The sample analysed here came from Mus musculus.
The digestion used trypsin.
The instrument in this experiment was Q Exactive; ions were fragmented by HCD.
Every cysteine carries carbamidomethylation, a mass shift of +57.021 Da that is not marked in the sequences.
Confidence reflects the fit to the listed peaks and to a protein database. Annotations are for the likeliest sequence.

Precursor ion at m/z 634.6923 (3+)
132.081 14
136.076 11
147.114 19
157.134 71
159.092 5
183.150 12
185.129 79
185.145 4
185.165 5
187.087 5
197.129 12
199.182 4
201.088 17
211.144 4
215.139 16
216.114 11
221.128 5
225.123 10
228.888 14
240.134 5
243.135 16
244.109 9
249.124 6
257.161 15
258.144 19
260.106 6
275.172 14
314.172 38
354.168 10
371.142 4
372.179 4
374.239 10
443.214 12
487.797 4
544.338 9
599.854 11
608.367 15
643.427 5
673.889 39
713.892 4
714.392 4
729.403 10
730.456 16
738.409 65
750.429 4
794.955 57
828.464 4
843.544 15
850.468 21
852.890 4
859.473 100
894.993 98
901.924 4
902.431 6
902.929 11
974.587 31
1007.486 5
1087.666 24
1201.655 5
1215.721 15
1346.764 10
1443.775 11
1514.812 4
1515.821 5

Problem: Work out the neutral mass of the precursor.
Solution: The calculation (m/z − 1.00728) × 3 returns 1901.055 Da.

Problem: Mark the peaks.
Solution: 147.114 -> y1 +K | 275.172 -> y2 +Q | 374.239 -> y3 +V | 643.427 -> y5 +RL | 730.456 -> y6 +S | 843.544 -> y7 +L | 974.587 -> y8 +M | 487.797 -> y8^2+ | 1087.666 -> y9 +L | 544.338 -> y9^2+ | 1215.721 -> y10 +Q | 608.367 -> y10^2+ | 1346.764 -> y11 +M | 673.889 -> y11^2+ | 738.409 -> y12^2+ +E | 794.955 -> y13^2+ +L | 859.473 -> y14^2+ +E | 894.993 -> y15^2+ +A | 185.129 -> b2 +IA | 314.172 -> b3 +E | 257.161 -> y2-H2O | 258.144 -> y2-NH3 | 599.854 -> y10-NH3^2+ | 729.403 -> y12-H2O^2+ | 850.468 -> y14-H2O^2+ | 157.134 -> a2 | 201.088 -> int AE | 215.139 -> int EL-CO | 225.123 -> int EL-H2O | 243.135 -> int EL | 260.106 -> int MQ | 354.168 -> int ELE-H2O | 372.179 -> int ELE | 443.214 -> int AELE

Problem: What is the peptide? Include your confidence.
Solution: IAELEMQLMLSRLVQK (confidence 0.99)